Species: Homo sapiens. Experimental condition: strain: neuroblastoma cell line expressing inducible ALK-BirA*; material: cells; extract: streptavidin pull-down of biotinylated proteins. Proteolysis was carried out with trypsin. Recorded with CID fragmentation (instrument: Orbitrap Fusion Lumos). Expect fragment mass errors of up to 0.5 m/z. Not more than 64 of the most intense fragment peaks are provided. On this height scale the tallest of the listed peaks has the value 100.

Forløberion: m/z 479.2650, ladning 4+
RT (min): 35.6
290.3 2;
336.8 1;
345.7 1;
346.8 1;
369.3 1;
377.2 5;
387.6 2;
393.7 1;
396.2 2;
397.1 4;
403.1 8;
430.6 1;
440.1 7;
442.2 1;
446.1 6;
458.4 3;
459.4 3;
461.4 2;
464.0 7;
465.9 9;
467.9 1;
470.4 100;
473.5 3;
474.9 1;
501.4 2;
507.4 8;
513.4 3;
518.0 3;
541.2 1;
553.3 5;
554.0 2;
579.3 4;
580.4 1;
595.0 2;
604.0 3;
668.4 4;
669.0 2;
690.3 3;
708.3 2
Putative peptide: (tmtpro)-HIHITQATETTTTR 0.99
Elemental formula: C75[13C]7H137N23[15N]2O27
Theoretical neutral mass: 1913.0291 Da
Error: +0.9 ppm
Explained intensity: 15%
Backbone bonds with an ion: 4 of 13
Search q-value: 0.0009
Source protein: Clathrin interactor 1 (CLINT1, Q14677)
Position in protein: 261-274
Protein's organism: Homo sapiens
Observed mass: 1913.031 Da
Annotation: y(3) at 377.2; y(5) at 579.3; b(7) 2+ at 553.3; b(8) 2+ at 604.0; b(9) 2+ at 668.4; y(6)-H2O at 690.3; b(8) 3+ or b(4) 2+ at 403.1; y(5) M+1 at 580.4